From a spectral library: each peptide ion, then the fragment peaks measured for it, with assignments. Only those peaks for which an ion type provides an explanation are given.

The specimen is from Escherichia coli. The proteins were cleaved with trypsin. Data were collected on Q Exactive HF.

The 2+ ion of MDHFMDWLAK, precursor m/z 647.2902
104.053;29 "immonium M"
110.071;87 "immonium H"
120.080;18 "immonium F"
129.101;95 "y1-H2O"
147.113;89 "y1"
200.139;16 "y2-H2O"
218.149;100 "y2"
247.074;7 "b2"
253.092;17 "int. DH"
257.142;11 "int. HF-CO"
285.136;14 "int. HF"
302.115;13 "int. DW"
331.233;17 "y3"
366.122;17 "b3-H2O"
384.133;63 "b3"
415.196;11 "int. DWL"
503.205;10 "a4"
517.313;34 "y4"
524.257;87 "y8^2+"
531.201;29 "b4"
581.770;22 "y9^2+"
632.341;11 "y5"
638.285;16 "precursor-H2O^2+"
662.240;6 "b5"
763.379;34 "y6"
777.274;28 "b6"
910.446;47 "y7"
935.351;8 "a7"
963.347;25 "b7"
1047.503;7 "y8"
1076.429;12 "b8"
Confidence: confident, 99%

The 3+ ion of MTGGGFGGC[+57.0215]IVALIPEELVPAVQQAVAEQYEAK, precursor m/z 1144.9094
268.163;5 "int. VPA"
347.191;3 "y3"
356.144;62 "int. PEE"
396.223;5 "int. PAVQ"
469.228;43 "int. IPEE"
524.282;4 "int. PAVQQ"
568.296;21 "int. PEELV"
595.319;5 "int. PAVQQA"
638.313;6 "y5"
757.878;2 "y14-NH3^2+"
766.389;33 "y14^2+"
815.921;3 "y15^2+"
816.422;4 "y15^2+ M+1"
838.391;16 "y7"
937.460;9 "y8"
1008.496;10 "y9"
1019.440;3 "b11-H2O"
1037.451;7 "b11"
1050.033;3 "y19^2+"
1050.535;5 "y19^2+ M+1"
1108.488;9 "b12"
1119.534;3 "y10-NH3"
1136.555;8 "y10"
1221.573;20 "b13"
1247.591;4 "y11-NH3"
1264.614;10 "y11"
1306.661;3 "a14"
1316.650;12 "b14-H2O"
1334.657;48 "b14"
1363.684;4 "y12"
1434.718;3 "y13"
1514.749;4 "y14-NH3"
1531.771;100 "y14"
1630.840;5 "y15"
1689.793;3 "b17"
1901.941;4 "b19"
2099.074;4 "y19"
Confidence: confident, 99%

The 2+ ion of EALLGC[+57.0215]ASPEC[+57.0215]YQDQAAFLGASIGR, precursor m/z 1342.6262
201.087;15 "b2"
232.141;40 "y2"
296.162;7 "b3-H2O"
314.170;24 "b3"
331.143;4 "int. LGC[+57.0215]"
345.224;14 "y3"
376.129;3 "int. GC[+57.0215]AS"
387.134;3 "int. PEC[+57.0215]"
409.248;8 "b4-H2O"
427.258;8 "b4"
432.256;41 "y4"
466.268;8 "b5-H2O"
484.277;4 "b5"
503.293;17 "y5"
560.315;88 "y6"
626.300;3 "b6-H2O"
644.304;8 "b6"
673.399;39 "y7"
697.328;3 "b7-H2O"
715.341;15 "b7"
784.363;14 "b8-H2O"
793.286;3 "int. PEC[+57.0215]YQD"
802.373;19 "b8"
820.468;50 "y8"
891.505;32 "y9"
941.933;13 "y17^2+"
962.543;19 "y10"
985.449;4 "y18^2+"
1090.603;20 "y11"
1129.502;4 "y21^2+"
1129.998;8 "y21^2+ M+1"
1205.634;21 "y12"
1333.687;21 "y13"
1496.751;11 "y14"
1656.773;17 "y15"
1864.781;7 "b17"
1882.875;100 "y17"
1969.919;40 "y18"
2040.958;17 "y19"
Confidence: confident, 99%

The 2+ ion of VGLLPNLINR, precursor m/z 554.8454
86.097;100 "immonium L/I"
157.108;7 "y1-H2O"
171.113;2 "int. GL"
211.143;2 "int. LP"
212.104;2 "int. PN"
227.175;9 "int. LL"
270.181;36 "b3"
284.195;3 "int. GLL"
289.161;1 "y2"
325.186;1 "int. LPN"
363.716;11 "y6^2+"
383.265;2 "b4"
402.245;2 "y3"
420.258;3 "y7^2+"
515.330;1 "y4"
629.372;2 "y5"
726.424;48 "y6"
839.508;4 "y7"
1009.610;2 "y9"
Confidence: confident, 99%